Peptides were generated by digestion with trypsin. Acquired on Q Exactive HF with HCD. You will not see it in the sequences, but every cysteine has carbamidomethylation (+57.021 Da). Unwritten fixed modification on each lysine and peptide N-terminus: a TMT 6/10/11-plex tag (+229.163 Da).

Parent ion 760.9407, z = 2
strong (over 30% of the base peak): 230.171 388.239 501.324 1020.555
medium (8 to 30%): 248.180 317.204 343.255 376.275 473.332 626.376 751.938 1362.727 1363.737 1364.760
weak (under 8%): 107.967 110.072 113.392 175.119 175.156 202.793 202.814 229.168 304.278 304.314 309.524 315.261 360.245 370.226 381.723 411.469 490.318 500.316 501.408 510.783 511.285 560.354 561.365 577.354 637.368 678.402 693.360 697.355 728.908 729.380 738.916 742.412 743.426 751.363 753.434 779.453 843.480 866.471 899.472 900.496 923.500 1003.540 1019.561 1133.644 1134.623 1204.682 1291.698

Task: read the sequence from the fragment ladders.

For the precursor at m/z 760.9407 in charge state 2+, the neutral mass is 1519.867 Da.

y ladder from the C-terminus, baseline water + proton = 19.018:
y1 376.275: +357.257 = K(+229.16)
y2 490.318: +114.043 = N
y3 577.354: +87.036 = S
y4 678.402: +101.048 = T
y5 779.453: +101.051 = T
y6 866.471: +87.018 = S
y7 923.500: +57.029 = G
y8 1020.555: +97.055 = P
y9 1133.644: +113.089 = L/I
y10 1204.682: +71.038 = A
Whole peptide (MH+) minus the last y ion: 316.19 = S with the terminal +229.16

b series, N-terminal end first, starting from the mass of a proton (1.007):
b1 317.204: +316.197 = S with the terminal +229.16
b2 388.239: +71.035 = A
b3 501.324: +113.085 = L/I
b? 843.480: +342.156 = a stretch of undetermined residues

The peptide matched here is SALPGSTTSNK; its mass is calculated as 1519.861 Da. The ladders do not distinguish L from I.

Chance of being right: 0.99
Fragment annotation:
mz,ion
376.275,y(1)
490.318,y(2)
577.354,y(3)
678.402,y(4)
779.453,y(5)
866.471,y(6)
923.500,y(7)
1020.555,y(8)
510.783,y(8)++
1133.644,y(9)
1204.682,y(10)
317.204,b(1)
388.239,b(2)
501.324,b(3)
843.480,b(7)
1003.540,y(8)-NH3
370.226,b(2)-H2O
360.245,a(2)
473.332,a(3)
751.938,precursor-H2O++
230.171,intact tag
511.285,y(8)++ 13C